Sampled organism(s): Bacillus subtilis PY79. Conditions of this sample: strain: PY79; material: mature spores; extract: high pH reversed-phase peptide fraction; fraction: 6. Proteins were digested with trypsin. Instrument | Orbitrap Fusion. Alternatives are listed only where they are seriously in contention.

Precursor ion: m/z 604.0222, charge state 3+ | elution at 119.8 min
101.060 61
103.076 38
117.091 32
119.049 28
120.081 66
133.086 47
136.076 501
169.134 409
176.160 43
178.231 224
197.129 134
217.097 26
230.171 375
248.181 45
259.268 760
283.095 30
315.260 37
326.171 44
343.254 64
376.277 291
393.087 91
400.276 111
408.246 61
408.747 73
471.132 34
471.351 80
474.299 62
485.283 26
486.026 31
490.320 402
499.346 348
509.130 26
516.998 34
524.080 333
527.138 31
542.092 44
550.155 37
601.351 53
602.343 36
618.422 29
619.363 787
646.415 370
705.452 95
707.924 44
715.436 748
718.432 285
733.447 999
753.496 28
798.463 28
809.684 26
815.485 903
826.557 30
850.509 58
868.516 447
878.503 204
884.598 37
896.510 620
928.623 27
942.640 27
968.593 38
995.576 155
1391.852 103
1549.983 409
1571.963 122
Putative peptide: [+229.1629]-IGVFSYVPVENK[+229.1629] (confidence 99%)
PTMs: a TMT 6/10/11-plex tag on the N-terminus and a TMT 6/10/11-plex tag on K12; Chemical formula: C80[13C]8H138N16[15N]2O22; Theoretical neutral mass: 1809.0442 Da; Precursor mass error: +0.3 ppm; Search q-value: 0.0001; Organism: Bacillus subtilis; Residues the ladder does not order: none
Assignments: 120.08 (Imm-F) | 136.08 (Imm-Y) | 169.13 (int(VP-28)) | 197.13 (int(VP)) | 230.17 (intact tag) | 315.26 (a1) | 326.17 (int(PVE)) | 343.25 (b1) | 376.28 (y1) | 400.28 (b2) | 408.25 (y5^2+) | 471.35 (a3) | 490.32 (y2) | 499.35 (b3) | 601.35 (y3-18) | 618.42 (a4) | 619.36 (y3) | 646.42 (b4) | 705.45 (a5) | 715.44 (b5-18) | 718.43 (y4) | 733.45 (b5) | 798.46 (y5-17) | 815.49 (y5) | 868.52 (a6) | 878.50 (b6-18) | 896.51 (b6) | 995.58 (b7)